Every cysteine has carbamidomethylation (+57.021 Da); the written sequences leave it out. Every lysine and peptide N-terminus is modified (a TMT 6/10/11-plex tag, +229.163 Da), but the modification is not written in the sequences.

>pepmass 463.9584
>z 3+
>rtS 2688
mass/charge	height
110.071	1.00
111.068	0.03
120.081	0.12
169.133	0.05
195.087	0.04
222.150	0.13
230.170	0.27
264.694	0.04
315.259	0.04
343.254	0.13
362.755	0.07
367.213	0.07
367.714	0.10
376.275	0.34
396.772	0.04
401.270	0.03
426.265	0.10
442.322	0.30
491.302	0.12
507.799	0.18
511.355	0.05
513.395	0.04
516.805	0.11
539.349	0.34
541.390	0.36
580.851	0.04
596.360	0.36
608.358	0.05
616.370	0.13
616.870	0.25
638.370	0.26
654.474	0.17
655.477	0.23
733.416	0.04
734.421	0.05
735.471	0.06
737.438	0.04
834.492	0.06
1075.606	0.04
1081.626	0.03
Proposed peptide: GRIPVFDK
Reliability: 50%
Also possible: GRLPVFDK, 50%
Neutral mass: 1388.853 Da
Annotated peaks, taking the likeliest candidate: imm. F at 120.08, b2(2+) at 222.15, whole tag at 230.17, y1 at 376.28, b2-NH3 at 426.27, y2 at 491.30, b7(2+) at 507.80, b3-NH3 at 539.35, y3 at 638.37, b5-NH3 at 735.47, y4 at 737.44, y5 at 834.49
Probable co-eluting peptide: IVVLHGYK, 3+, precursor 462.97. Ions: b2 at 442.32, b3 at 541.39, y3 at 596.36, b4 at 654.47, y4 at 733.42

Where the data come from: Organism(s): Mus musculus. Tissue lysis in RIPA, acetone precipitation, trypsin digestion, TMT11plex labelling, ZIC-HILIC glycopeptide enrichment; Vanquish Neo nanoLC, Orbitrap Exploris 240, DDA stepped HCD. The sample: strain: C57BL/6N; sex: male and female mixed in TMT set. Protease: trypsin. Instrument: Orbitrap Exploris 240, HCD.